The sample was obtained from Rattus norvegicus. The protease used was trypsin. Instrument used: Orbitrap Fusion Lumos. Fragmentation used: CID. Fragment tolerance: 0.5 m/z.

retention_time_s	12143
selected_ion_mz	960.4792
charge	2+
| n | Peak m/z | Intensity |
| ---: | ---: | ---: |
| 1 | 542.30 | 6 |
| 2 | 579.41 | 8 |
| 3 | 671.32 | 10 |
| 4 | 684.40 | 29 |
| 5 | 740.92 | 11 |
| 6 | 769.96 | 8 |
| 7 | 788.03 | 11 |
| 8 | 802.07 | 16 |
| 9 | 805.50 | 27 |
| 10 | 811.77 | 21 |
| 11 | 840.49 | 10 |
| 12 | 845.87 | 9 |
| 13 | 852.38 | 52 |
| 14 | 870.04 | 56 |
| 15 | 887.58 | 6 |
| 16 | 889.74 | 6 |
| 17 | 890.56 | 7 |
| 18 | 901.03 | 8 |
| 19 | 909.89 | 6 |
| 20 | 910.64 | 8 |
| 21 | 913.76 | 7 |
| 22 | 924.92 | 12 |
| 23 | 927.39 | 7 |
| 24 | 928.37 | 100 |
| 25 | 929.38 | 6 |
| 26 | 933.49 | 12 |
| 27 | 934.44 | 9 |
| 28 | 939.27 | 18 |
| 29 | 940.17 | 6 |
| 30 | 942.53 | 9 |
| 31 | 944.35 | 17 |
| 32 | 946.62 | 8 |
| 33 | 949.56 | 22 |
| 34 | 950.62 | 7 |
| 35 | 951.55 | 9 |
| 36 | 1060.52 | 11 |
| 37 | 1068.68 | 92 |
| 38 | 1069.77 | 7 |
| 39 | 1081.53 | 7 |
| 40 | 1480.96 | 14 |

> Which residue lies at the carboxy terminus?
Y (tyrosine).

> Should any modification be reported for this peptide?
Yes, list a TMT 6/10/11-plex tag on the N-terminus.

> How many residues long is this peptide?
Peptide length = 14 residues.

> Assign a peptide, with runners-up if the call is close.
(tmt)-HVINFDLPSDIEEY
Estimated probability: 0.99

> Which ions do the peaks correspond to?
579.41 → b3
684.40 → b10^2
740.92 → b11^2
805.50 → b12^2
840.49 → b5
852.38 → y7
870.04 → b13^2
951.55 → prec-H2O^2
1068.68 → b7
1069.77 → b7+i
1480.96 → b11